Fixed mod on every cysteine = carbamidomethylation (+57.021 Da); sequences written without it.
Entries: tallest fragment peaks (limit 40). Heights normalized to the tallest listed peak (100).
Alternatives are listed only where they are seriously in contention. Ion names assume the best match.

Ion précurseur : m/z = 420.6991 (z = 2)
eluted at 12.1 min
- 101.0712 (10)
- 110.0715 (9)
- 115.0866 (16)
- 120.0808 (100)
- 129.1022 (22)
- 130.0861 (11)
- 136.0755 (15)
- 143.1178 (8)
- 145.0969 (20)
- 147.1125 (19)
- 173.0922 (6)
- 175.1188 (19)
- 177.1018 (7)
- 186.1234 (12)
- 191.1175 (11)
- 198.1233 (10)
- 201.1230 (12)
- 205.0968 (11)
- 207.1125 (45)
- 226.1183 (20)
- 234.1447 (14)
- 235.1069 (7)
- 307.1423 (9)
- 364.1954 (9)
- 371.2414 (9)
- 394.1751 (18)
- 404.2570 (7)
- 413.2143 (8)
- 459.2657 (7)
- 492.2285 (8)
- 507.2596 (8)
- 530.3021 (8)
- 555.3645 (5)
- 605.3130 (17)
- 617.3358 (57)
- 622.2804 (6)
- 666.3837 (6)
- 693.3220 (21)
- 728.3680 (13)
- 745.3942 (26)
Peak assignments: 147.1125 is y1, 307.1423 is y2, 394.1751 is y3, 507.2596 is y4, 693.3220 is y6, 205.0968 is b2, 129.1022 is y1-H2O, 130.0861 is y1-NH3, 177.1018 is a2, 120.0808 is immonium F
Leading candidate: FGEISCK
Estimated confidence: 99%
Molecular formula: C36H57N9O12S
Calculated monoisotopic mass: 839.3847 Da
Mass error: -1.3 ppm
Backbone bonds with an ion: 6 of 6
Order not shown by the fragments: none

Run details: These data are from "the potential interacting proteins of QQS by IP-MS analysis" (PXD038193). Sample species: Arabidopsis thaliana. Recorded for this sample: material: anthers; time: flower stage 12-15; genotype: QQS overexpression (35S:QQS-GFP); extract: anti-GFP immunoprecipitation. For digestion, trypsin was used. Peptides were fragmented with HCD and the spectra were recorded on LTQ.